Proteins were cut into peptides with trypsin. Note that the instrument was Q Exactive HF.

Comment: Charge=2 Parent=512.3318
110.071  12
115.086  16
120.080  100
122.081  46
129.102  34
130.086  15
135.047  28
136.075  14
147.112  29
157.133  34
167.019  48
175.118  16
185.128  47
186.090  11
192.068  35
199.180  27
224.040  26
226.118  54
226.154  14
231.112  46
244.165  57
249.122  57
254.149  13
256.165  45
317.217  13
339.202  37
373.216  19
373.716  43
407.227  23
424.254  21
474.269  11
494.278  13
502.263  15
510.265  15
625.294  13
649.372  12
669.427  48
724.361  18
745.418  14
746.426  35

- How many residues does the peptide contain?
  11 residues.

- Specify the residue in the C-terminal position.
  Lysine, written K.

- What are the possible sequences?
  ALAVPGVVAVK (high)

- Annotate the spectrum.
  147.112 [y1]; 317.217 [y3]; 669.427 [y7]; 185.128 [b2]; 256.165 [b3]; 129.102 [y1-H2O]; 130.086 [y1-NH3]; 157.133 [a2]

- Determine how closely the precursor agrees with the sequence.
  We calculate m/z 512.3317, so the error is +0.2 ppm.